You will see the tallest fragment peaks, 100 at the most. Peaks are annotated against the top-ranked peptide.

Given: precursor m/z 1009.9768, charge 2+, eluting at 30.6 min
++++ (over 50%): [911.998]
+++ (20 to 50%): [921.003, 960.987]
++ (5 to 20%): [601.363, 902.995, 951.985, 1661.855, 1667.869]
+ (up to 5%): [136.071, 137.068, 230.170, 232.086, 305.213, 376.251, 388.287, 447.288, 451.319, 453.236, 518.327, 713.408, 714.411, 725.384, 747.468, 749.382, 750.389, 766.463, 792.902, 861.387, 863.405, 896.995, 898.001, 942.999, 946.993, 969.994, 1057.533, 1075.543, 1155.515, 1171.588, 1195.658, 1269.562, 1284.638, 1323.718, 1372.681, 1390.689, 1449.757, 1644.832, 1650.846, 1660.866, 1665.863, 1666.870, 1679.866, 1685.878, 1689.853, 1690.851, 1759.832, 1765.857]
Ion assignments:
mz,ion
451.32,y(1) +K[TMTpro]
766.46,y(4) +SVE
1195.66,y(8)
1323.72,y(9) +Q
1449.76,y(11)-H3PO4
725.38,y(11)-H3PO4 2+
1155.52,b(8)-H3PO4
960.99,precursor-H3PO4 2+
305.21,tag ion
Proposed peptides:
* [TMTpro]-S[Phospho]GS[Phospho]QGRTDSVEK[TMTpro] (0.90)
PTMs: a TMTpro tag on the N-terminus, phosphorylation on S1, phosphorylation on S3 and a TMTpro tag on K12; Calculated monoisotopic mass: 2017.9368 Da; Matched intensity: 17%; Bond coverage: 4 of 11; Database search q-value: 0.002; Stretches of unproven order: S1-S3, G5-D8, S9-E11

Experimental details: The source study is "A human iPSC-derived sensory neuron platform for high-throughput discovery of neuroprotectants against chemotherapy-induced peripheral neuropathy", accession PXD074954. Sample organism: Homo sapiens. Sample conditions: run type: fraction series; extract: Fe-NTA phosphopeptide enrichment; fraction: 7. Proteins were digested with trypsin. Tandem mass spectra were obtained on Orbitrap Ascend by means of HCD fragmentation.